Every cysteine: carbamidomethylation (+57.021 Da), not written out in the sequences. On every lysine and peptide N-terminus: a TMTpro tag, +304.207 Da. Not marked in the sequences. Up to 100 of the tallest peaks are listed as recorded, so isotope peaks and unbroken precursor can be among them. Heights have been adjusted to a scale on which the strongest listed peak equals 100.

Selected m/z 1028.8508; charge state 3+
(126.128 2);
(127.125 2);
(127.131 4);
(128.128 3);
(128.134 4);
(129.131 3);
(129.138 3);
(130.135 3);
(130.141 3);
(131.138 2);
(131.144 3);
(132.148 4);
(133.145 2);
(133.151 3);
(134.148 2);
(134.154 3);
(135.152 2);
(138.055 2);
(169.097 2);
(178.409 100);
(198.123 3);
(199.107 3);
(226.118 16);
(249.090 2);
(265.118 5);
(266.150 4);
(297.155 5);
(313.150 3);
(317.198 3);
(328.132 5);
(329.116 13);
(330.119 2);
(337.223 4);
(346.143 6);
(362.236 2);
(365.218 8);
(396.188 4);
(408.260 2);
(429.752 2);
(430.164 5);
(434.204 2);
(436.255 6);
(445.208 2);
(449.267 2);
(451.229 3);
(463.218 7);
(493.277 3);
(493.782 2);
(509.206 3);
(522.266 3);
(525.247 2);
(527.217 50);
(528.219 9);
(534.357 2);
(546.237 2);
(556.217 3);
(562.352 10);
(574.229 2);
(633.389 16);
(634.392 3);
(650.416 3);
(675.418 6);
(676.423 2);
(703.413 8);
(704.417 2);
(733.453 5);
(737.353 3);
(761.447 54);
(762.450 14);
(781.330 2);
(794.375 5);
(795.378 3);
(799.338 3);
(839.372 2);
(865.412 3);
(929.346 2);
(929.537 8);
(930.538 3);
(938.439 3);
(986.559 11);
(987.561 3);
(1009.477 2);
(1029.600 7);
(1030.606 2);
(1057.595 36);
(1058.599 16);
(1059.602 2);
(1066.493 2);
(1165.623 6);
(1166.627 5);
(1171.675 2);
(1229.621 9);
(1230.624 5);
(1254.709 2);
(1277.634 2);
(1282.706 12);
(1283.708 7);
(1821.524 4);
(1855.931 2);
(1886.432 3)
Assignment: GSIAQPAGAPQPQSTCPPAVAGPLPTM[Oxidation]Y - 99%
Theoretical neutral mass: 3083.5381 Da
Error: -2.4 ppm
Specificity: one end was not made by the enzyme
Order not fixed by the main ion series: P6-A7, P10-Q11, P12-C16, P17-V20, P23-L24, M27-Y28
Fragment ions: 329.116 y2, 430.164 y3, 527.217 y4, 737.353 y6, 794.375 y7, 865.412 y8, 1229.621 y12, 362.236 b1, 449.267 b2, 562.352 b3, 633.389 b4, 761.447 b5, 929.537 b7, 986.559 b8, 1057.595 b9, 1282.706 b11, 1855.931 b16, 265.118 y2-64, 463.218 y4-64, 509.206 y4-18, 1165.623 y12-64, 534.357 a3, 733.453 a5, 1029.600 a9, 1254.709 a11, 169.097 int(PA), 198.123 int(QP-28), 199.107 int(PT), 226.118 int(QP), 249.090 int(TM[Oxidation]), 266.150 int(PPA), 297.155 int(AQP), 313.150 int(PQS), 328.132 int(PTM[Oxidation]-18), 346.143 int(PTM[Oxidation]), 365.218 int(PPAV), 436.255 int(PPAVA), 451.229 int(PQPQ), 493.277 int(PPAVAG), 522.266 int(PAGAPQ), 574.229 int(PQSTC), 126.128 reporter ion, 127.125 reporter ion, 127.131 reporter ion, 128.128 reporter ion, 128.134 reporter ion, 129.131 reporter ion, 129.138 reporter ion, 130.135 reporter ion, 130.141 reporter ion, 131.138 reporter ion, 131.144 reporter ion, 132.148 reporter ion, 133.145 reporter ion, 133.151 reporter ion, 134.148 reporter ion, 134.154 reporter ion, 135.152 reporter ion, 330.119 y2+i, 528.219 y4+i, 634.392 b4+i, 762.450 b5+i, 795.378 y7+i, 930.538 b7+i, 987.561 b8+i, 1030.606 a9+i, 1058.599 b9+i, 1059.602 b9+2i, 1166.627 y12-64+i, 1230.624 y12+i, 1283.708 b11+i

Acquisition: Species of origin: Homo sapiens. Experimental condition: strain: HCT116; material: cell lysate; extract: soluble fraction after 48-58 °C heat gradient; multiplexed treatments: water control, O-acetyl-ADP-ribose, ADP-ribose, nicotinamide, NAD, AMP (1 mM each). Proteins were proteolysed with trypsin. The measurements used Orbitrap Fusion Lumos as the mass spectrometer and HCD for fragmentation.